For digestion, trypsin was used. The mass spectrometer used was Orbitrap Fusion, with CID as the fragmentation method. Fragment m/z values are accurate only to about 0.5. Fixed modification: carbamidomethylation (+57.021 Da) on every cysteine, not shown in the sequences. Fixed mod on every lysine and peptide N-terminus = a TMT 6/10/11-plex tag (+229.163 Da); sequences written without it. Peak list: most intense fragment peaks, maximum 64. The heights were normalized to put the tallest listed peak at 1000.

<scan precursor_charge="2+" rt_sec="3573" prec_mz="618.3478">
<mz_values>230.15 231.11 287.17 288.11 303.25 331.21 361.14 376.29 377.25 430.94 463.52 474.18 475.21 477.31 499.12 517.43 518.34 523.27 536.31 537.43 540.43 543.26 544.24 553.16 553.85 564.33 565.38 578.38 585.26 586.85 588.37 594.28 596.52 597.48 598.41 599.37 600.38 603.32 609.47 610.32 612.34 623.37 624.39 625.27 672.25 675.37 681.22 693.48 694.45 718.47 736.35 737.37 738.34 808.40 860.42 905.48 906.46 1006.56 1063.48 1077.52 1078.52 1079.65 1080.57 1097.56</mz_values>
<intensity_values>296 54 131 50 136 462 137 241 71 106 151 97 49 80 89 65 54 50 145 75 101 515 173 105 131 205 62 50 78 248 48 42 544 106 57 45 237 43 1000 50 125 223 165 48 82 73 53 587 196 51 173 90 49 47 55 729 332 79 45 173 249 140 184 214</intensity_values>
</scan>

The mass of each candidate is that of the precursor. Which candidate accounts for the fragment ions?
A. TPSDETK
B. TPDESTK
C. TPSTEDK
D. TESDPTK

Candidate B: TPDESTK. Compare the matched b and y ions: 7 for A, 10 for B, 6 for C and 5 for D.

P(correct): 99%
Fragment annotation: 376.29 -> y1, 477.31 -> y2, 564.33 -> y3, 693.48 -> y4, 808.40 -> y5, 905.48 -> y6, 331.21 -> b1, 543.26 -> b3, 672.25 -> b4, 860.42 -> b6, 675.37 -> y4-H2O, 303.25 -> a1, 609.47 -> precursor-H2O++, 377.25 -> y1 isotope, 544.24 -> b3 isotope, 565.38 -> y3 isotope, 694.45 -> y4 isotope, 906.46 -> y6 isotope